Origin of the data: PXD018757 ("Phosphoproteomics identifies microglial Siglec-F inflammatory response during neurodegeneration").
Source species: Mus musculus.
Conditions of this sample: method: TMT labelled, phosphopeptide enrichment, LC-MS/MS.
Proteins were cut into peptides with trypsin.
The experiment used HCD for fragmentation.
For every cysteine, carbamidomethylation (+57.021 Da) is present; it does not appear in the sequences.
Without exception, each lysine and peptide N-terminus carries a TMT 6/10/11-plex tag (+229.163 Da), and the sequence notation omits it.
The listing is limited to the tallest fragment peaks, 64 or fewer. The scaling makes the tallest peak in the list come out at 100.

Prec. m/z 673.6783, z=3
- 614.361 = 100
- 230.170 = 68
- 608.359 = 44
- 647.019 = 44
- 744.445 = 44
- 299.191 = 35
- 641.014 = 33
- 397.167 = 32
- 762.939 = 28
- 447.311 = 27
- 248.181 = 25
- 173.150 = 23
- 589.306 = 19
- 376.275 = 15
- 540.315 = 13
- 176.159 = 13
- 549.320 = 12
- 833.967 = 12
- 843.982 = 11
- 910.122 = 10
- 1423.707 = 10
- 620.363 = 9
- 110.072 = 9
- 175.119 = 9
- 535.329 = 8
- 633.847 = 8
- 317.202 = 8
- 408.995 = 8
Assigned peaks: 376.275 is y1 | 447.311 is y2 | 744.445 is y5 | 397.167 is b1 | 762.939 is y11-H3PO4++ | 589.306 is b7-H3PO4++ | 641.014 is prec-H3PO4+++ | 230.170 is whole tag
Top candidate: S[Phospho]PGEAKS[Phospho]PAEAK (prob. 0.90)
Modified residues: phosphorylation on S1 and phosphorylation on S7
Chemical formula: C73[13C]12H144N17[15N]3O31P2
Monoisotopic mass: 2018.0095 Da
Bond coverage: 4 of 11
Protein: Neurofilament heavy polypeptide (Nefh, P19246)
Measured neutral mass: 2018.013 Da